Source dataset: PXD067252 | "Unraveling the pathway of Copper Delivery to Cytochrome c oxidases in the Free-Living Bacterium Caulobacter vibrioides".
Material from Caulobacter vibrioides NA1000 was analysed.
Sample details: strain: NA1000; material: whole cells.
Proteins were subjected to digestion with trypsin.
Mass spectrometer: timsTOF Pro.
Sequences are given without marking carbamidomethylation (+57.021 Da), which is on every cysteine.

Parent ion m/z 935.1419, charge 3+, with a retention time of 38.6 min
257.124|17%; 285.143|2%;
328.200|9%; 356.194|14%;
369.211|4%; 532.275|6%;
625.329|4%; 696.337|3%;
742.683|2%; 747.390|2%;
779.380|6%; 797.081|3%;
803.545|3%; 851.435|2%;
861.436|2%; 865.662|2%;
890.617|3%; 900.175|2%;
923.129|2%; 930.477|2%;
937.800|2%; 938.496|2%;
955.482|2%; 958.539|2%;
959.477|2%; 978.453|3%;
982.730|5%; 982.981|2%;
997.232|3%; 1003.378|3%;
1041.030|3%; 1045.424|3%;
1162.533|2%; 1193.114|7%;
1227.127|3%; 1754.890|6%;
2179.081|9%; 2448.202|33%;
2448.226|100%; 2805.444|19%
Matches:
1. AQGVPTAVYYPVPM[+15.9949]HVQAPYAQFPR (prob. 60%)
Observed mass: 2802.404 Da
Identified fragments: b3 = 257.124; a4 = 328.200; b4 = 356.194; internal VPTA = 369.211; internal PTAVY = 532.275; b7 = 625.329; y13-CH4SO 2+ = 747.390; y13 2+ = 779.380; y7-NH3 = 861.436; y18 = 2179.081; y21 = 2448.226